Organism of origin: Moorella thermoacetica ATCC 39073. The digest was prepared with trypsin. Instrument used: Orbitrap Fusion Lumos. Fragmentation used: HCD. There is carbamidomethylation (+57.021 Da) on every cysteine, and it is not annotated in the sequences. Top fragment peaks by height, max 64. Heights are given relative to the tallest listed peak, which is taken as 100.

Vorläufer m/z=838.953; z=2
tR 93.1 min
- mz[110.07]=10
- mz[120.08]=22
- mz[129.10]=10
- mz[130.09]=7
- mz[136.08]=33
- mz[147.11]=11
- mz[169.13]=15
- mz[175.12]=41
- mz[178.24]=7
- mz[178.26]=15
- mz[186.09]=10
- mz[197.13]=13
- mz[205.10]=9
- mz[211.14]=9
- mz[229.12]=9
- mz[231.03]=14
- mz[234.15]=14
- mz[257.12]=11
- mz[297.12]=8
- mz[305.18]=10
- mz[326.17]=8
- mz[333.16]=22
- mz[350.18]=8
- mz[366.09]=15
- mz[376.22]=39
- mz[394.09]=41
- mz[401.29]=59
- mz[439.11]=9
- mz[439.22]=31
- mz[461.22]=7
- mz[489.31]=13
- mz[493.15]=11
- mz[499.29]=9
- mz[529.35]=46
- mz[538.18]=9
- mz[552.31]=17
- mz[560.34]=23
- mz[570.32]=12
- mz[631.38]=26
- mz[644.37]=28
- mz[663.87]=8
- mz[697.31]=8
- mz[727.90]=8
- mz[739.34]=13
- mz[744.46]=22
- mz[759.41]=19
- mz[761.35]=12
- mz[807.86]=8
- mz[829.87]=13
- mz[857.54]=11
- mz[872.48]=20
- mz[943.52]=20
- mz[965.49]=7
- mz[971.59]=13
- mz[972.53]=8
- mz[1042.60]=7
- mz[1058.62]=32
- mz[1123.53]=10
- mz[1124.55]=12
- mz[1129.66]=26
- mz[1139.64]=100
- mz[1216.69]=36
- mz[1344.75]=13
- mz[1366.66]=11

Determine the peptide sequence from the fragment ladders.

At charge 2+, a precursor m/z of 838.953 gives a neutral mass of 1675.891 Da.

y ladder (C-terminus first), start = water + proton (19.018):
y1 147.11: +128.09 = K
y2 234.15: +87.04 = S
y3 305.18: +71.03 = A
y4 376.22: +71.04 = A
y5 489.31: +113.09 = L/I
y6 560.34: +71.03 = A
y7 631.38: +71.04 = A
y8 744.46: +113.08 = L/I
y9 857.54: +113.08 = L/I
y10 971.59: +114.05 = N
y11 1058.62: +87.03 = S
y12 1129.66: +71.04 = A
y13 1216.69: +87.03 = S
y14 1344.75: +128.06 = Q
What is left from the last y ion to MH+: 332.15 = a gap of unknown composition

b ladder (N-terminus first), start = proton (1.007):
b2 205.10: +204.09 = possibly F + G
b3 333.16: +128.06 = Q
b4 461.22: +128.06 = Q

Result: <204.09>QQSASNLLAALAASK, incomplete where a mass is shown. Each L may be isoleucine.

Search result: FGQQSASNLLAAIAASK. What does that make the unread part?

Gap 204.09 -> FG (204.090)
Whole peptide: calculated 1675.889 Da, measured 1675.891.

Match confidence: confident
Assignments:
147.11  y1
234.15  y2
305.18  y3
376.22  y4
489.31  y5
560.34  y6
631.38  y7
744.46  y8
857.54  y9
971.59  y10
1058.62  y11
1129.66  y12
1216.69  y13
1344.75  y14
205.10  b2
333.16  b3
461.22  b4
129.10  y1-H2O
130.09  y1-NH3
663.87  y14-H2O 2+
727.90  y15-H2O 2+
120.08  immonium F